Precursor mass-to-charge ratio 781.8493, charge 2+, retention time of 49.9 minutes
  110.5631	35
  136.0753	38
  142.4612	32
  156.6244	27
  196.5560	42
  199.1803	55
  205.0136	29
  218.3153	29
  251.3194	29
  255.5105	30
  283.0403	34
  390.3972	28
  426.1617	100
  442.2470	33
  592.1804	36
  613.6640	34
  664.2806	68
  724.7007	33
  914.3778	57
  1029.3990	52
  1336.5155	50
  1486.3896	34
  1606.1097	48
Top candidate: LISGYDSYGNTC[Carbamidomethyl]GR
Confidence: probable, 90%
Formula: C65H99N19O24S
Precursor error: +0.6 ppm
Matched intensity: 34%
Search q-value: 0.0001
Protein's organism: Sparus aurata
Observed mass: 1561.684 Da
Interpreted peaks: 664.28: y6; 914.38: y8; 1029.40: y9; 1336.52: y12; 199.18: a2; 136.08: Y immonium

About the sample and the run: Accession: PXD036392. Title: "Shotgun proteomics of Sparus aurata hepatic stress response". This one is from Sparus aurata. Sample details: material: liver; trial: net handling; time: 45 days. Enzyme: trypsin. MS used: Q Exactive.